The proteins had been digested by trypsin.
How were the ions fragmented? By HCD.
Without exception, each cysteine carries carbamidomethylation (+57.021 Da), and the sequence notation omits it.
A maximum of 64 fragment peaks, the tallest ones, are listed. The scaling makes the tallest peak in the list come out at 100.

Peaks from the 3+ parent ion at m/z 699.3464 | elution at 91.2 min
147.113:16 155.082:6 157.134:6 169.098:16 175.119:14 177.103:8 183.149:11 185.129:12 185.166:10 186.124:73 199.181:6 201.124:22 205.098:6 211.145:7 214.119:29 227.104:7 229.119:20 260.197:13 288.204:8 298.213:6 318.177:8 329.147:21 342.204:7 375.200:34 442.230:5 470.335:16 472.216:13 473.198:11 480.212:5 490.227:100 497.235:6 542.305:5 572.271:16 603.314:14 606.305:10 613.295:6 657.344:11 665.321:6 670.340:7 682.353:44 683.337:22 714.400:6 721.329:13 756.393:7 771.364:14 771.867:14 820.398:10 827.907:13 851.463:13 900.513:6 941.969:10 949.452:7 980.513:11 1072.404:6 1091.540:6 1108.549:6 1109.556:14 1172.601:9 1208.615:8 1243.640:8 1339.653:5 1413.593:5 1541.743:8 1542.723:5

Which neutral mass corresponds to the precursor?
2095.017 Da, from (m/z − 1.00728) × 3.

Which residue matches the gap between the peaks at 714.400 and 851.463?
The match is histidine (H): gap 137.063, residue mass 137.059.

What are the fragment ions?
a2: 186.12
b2: 214.12
b3: 329.15
y4: 470.34
y1: 147.11
y9: 1109.56
y13^2 M+1: 771.87
y13^2: 771.36
y14^2: 827.91
y2: 260.20
y7: 851.46
y8: 980.51
y16^2: 941.97
y10: 1208.62
y11^2: 670.34
DLL internal: 342.20
y6: 714.40
y9-18: 1091.54
b4: 442.23
y11: 1339.65

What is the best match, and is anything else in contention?
1. NVDLLSDMVQ[Deamidated]EHDEPILK, near certain, 99%

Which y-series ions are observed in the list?
y1, y2, y4, y6, y7, y8, y9, y10, y11, y13, y14 and y16.

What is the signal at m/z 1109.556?
Peak at m/z 1109.556, assigned y9: the last 9 residues (QEHDEPILK), charge 1+.

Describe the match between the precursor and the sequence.
Taking 699.3454 as the calculated m/z, the error equals +1.4 ppm.

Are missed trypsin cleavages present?
No site was missed.